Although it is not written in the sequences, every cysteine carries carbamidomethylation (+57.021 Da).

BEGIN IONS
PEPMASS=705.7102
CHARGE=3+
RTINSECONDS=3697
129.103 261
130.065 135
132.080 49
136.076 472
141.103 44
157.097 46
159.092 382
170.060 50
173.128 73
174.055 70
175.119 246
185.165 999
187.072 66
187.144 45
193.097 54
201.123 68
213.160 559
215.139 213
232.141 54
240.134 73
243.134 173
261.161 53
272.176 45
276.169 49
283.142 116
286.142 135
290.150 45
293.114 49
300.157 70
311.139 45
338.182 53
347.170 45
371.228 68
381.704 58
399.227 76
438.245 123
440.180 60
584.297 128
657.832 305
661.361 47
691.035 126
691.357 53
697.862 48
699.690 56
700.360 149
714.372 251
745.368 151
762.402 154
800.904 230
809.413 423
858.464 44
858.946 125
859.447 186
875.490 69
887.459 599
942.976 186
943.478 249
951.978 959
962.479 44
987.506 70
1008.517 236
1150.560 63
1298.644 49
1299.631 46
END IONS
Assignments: 175.119 y1 +R | 232.141 y2 +G | 762.402 y6 | 381.704 y6^2 | 875.490 y7 +L | 438.245 y7^2 | 584.297 y9^2 +YE | 657.832 y10^2 +F | 714.372 y11^2 +I | 809.413 y12^2 +W(kyn) | 858.946 y13^2 +V | 887.459 y14^2 +G | 951.978 y15^2 +E | 1008.517 y16^2 +L | 213.160 b2 +VL | 399.227 b4 +EG | 745.368 y6-17 | 858.464 y7-17 | 987.506 y8-17 | 1150.560 y9-17 | 800.904 y12-17^2 | 942.976 y15-18^2 | 943.478 y15-17^2 | 962.479 b16-17^2 | 185.165 a2 | 371.228 a4 | 129.103 internal GV-28 | 157.097 internal GV | 187.072 internal EG | 215.139 internal LE-28 | 243.134 internal LE | 261.161 internal IF | 283.142 internal FY-28 | 286.142 internal EGV | 290.150 internal VW(kyn) | 293.114 internal YE | 300.157 internal LEG | 311.139 internal FY | 347.170 internal GVW(kyn) | 440.180 internal FYE | 136.076 immonium Y | 159.092 immonium W | 859.447 y13^2+i
ID: VLEGVW(kyn)IFYELPNYRGR, fairly confident
Calculated mass: 2114.0949 Da | Mass error: +6.5 ppm | Share of listed intensity explained: 87% | Cleavages seen: 12 of 16 | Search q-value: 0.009 | From protein: Gamma-crystallin S (CRYGS, P22914) | Protein positions: 132-148 | Species: Homo sapiens | Residues the ladder does not order: Y9-E10, P12-R15

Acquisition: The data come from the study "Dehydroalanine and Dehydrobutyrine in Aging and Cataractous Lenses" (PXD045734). The biological material was derived from Homo sapiens. Sample conditions: material: lens fiber cells; extract: urea-insoluble fraction; lens region: inner nucleus. Protein cleavage by trypsin. The peptide ions were fragmented by HCD; the mass spectrometer was Q Exactive.